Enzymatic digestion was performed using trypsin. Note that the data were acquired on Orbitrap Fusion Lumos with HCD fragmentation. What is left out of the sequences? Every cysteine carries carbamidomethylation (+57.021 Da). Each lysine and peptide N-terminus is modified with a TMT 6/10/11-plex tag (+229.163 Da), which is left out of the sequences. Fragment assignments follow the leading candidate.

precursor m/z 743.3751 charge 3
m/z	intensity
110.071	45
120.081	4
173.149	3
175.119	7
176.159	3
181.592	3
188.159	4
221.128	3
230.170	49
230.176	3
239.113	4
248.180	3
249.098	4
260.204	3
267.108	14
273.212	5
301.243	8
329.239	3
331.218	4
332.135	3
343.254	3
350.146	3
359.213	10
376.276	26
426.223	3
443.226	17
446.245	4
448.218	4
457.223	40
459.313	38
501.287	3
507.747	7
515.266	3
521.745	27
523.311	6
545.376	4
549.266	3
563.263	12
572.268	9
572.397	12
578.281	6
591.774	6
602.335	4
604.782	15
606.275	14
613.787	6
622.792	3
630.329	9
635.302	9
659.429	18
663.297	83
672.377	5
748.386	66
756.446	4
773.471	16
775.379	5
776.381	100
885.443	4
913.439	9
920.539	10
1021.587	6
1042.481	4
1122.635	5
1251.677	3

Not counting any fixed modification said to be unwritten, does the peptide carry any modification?
Yes. To be listed: oxidation on M14.

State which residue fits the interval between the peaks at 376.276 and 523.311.
A difference of 147.035 is observed; it matches methionine (M) with oxidation, residue mass 147.035.

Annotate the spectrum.
376.276 (y1 +K) | 523.311 (y2 +M[Oxidation]) | 359.213 (b1 +E) | 446.245 (b2 +S) | 606.275 (b3 +C) | 663.297 (b4 +G) | 776.381 (b5 +I) | 913.439 (b6 +H) | 457.223 (b6++) | 1042.481 (b7 +E) | 521.745 (b7++) | 572.268 (b8++ +T) | 622.792 (b9++ +T) | 459.313 (y2-CH4SO) | 572.397 (y3-CH4SO) | 659.429 (y4-CH4SO) | 773.471 (y5-CH4SO) | 920.539 (y6-CH4SO) | 1021.587 (y7-CH4SO) | 1122.635 (y8-CH4SO) | 1251.677 (y9-CH4SO) | 448.218 (b6-H2O++) | 563.263 (b8-H2O++) | 613.787 (b9-H2O++) | 331.218 (a1) | 578.281 (a3) | 635.302 (a4) | 748.386 (a5) | 885.443 (a6) | 239.113 (int. HE-CO) | 249.098 (int. HE-H2O) | 267.108 (int. HE) | 110.071 (imm H) | 120.081 (imm F) | 230.170 (tag ion)

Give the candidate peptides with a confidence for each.
* ESCGIHETTFNSIM[Oxidation]K (high)

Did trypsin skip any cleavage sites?
No missed cleavages.

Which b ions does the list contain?
b1, b2, b3, b4, b5, b6, b7, b8 and b9.

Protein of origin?
Actin, cytoplasmic 1 (ACTB, Q6QAQ1), residues 270 to 284 (not unique: other genes encoding it, 10).